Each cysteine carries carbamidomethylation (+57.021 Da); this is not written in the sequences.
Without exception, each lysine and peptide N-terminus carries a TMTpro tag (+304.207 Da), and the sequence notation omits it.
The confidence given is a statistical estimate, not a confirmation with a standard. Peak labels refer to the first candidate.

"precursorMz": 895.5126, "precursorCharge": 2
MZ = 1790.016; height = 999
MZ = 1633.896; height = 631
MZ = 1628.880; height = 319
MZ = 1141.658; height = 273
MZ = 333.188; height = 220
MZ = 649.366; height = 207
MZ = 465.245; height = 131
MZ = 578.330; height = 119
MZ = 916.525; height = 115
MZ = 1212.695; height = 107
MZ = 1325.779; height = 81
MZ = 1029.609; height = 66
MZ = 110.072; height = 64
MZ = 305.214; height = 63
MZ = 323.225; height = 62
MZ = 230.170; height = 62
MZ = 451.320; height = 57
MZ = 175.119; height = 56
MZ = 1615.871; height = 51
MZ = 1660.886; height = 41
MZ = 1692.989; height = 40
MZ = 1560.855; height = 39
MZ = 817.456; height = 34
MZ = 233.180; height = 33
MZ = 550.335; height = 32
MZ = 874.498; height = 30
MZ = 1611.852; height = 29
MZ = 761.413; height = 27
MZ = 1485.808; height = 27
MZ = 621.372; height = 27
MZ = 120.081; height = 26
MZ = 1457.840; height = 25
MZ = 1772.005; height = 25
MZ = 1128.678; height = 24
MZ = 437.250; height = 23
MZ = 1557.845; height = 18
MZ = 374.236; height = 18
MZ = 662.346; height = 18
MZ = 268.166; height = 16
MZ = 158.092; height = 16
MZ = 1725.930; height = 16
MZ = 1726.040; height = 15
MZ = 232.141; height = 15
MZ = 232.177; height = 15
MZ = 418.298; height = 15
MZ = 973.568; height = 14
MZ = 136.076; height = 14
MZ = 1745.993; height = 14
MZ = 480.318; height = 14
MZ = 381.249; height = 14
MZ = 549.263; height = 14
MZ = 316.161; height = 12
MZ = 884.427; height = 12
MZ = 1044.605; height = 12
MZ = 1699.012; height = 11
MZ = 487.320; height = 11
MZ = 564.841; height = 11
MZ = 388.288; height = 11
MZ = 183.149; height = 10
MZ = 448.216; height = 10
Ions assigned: y(1)-NH3 (158.092); y(1) (175.119); y(2) (232.141); internal PAV (268.166); cleaved tag (305.214); y(3)-NH3 (316.161); y(3) (333.188); internal PAVI (381.249); a(1) (437.250); y(4) (448.216); b(1) (465.245); internal PAVIV (480.318); y(5) (549.263); a(2) (550.335); b(2) (578.330); a(3) (621.372); b(3) (649.366); y(6) (662.346); y(7) (761.413); b(5) (817.456); y(8) (874.498); b(6) (916.525); y(9) (973.568); b(7) (1029.609); y(10) (1044.605); b(8) (1128.678); y(11) (1141.658); y(12) (1212.695); y(13) (1325.779); b(11) (1457.840); precursor (1790.016)
Potential peptides: {"CLAPAVIVLTDTGR": "confident, 99%"}
Mods: only the fixed ones | Formula: C72[13C]7H137N19[15N]2O23S | Calculated mass: 1789.0092 Da | Bonds covered: 13 of 13 | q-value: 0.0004 | Protein match: Pyruvate kinase (PKM, A0A9F5IET8) | Location: 418-431 | Organism: Python bivittatus | Residues the ladder does not order: none

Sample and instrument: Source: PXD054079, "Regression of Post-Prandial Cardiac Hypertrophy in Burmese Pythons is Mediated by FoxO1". Source organism: Python bivittatus. Experimental condition: material: heart ventricle tissue; mixed: pooled feeding timepoints (TMT multiplex). The protein sample was treated with trypsin for digestion. The instrument used was Q Exactive HF-X. Where isotope peaks gave a fragment's charge, it was converted to its singly charged m/z.